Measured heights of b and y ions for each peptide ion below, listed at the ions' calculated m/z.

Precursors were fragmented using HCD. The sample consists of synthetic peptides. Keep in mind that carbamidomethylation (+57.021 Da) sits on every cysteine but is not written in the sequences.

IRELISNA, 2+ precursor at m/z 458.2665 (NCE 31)
204.0979 <170> = y2,
256.6632 <20> = b4^2,
270.1924 <60> = b2,
291.1299 <70> = y3,
356.7213 <50> = b6^2,
399.2350 <190> = b3,
512.3191 <1000> = b4,
625.4032 <750> = b5,
712.4352 <360> = b6,
802.4418 <20> = y7,
826.4781 <170> = b7

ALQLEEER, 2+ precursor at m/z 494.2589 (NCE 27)
175.1190 <100> = y1,
185.1284 <490> = b2,
281.6270 <30> = y4^2,
304.1616 <190> = y2,
313.1870 <390> = b3,
402.1983 <270> = y6^2,
426.2711 <40> = b4,
433.2041 <250> = y3,
458.7404 <90> = y7^2,
555.3137 <10> = b5,
562.2467 <540> = y4,
675.3308 <1000> = y5,
803.3893 <780> = y6,
916.4734 <10> = y7

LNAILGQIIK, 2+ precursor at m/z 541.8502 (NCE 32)
147.1128 <90> = y1,
228.1343 <740> = b2,
260.1969 <100> = y2,
299.1714 <1000> = b3,
373.2809 <80> = y3,
412.2554 <280> = b4,
501.3395 <30> = y4,
525.3395 <90> = b5,
558.3610 <500> = y5,
671.4450 <1000> = y6,
710.4196 <20> = b7,
784.5291 <390> = y7,
823.5036 <10> = b8,
855.5662 <580> = y8,
969.6091 <170> = y9

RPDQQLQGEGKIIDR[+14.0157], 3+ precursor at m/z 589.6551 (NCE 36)
189.1346 <600> = y1,
249.1270 <100> = b4^2,
254.1611 <240> = b2,
304.1616 <100> = y2,
313.1562 <130> = b5^2,
329.7159 <50> = y5^2,
358.2267 <130> = y6^2,
369.1881 <360> = b3,
369.6983 <80> = b6^2,
417.2456 <450> = y3,
433.7276 <40> = b7^2,
451.2587 <100> = y8^2,
462.2383 <50> = b8^2,
497.2467 <340> = b4,
530.3297 <790> = y4,
625.3052 <1000> = b5,
658.4246 <120> = y5,
675.8599 <50> = b12^2,
699.8886 <10> = y12^2,
715.4461 <510> = y6,
738.3893 <460> = b6,
805.9285 <20> = y14^2,
844.4887 <120> = y7,
866.4479 <180> = b7,
901.5101 <670> = y8,
923.4694 <140> = b8,
1029.5687 <180> = y9,
1052.5120 <140> = b9,
1109.5334 <90> = b10,
1142.6528 <40> = y10

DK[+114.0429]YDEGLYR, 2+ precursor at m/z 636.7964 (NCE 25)
175.1190 <70> = y1,
338.1823 <100> = y2,
358.1721 <230> = b2,
451.2664 <20> = y3,
508.2878 <170> = y4,
521.2354 <150> = b3,
579.2829 <300> = y8^2,
752.3574 <380> = y6,
765.3050 <40> = b5,
915.4207 <1000> = y7,
935.4105 <50> = b7,
1098.4739 <30> = b8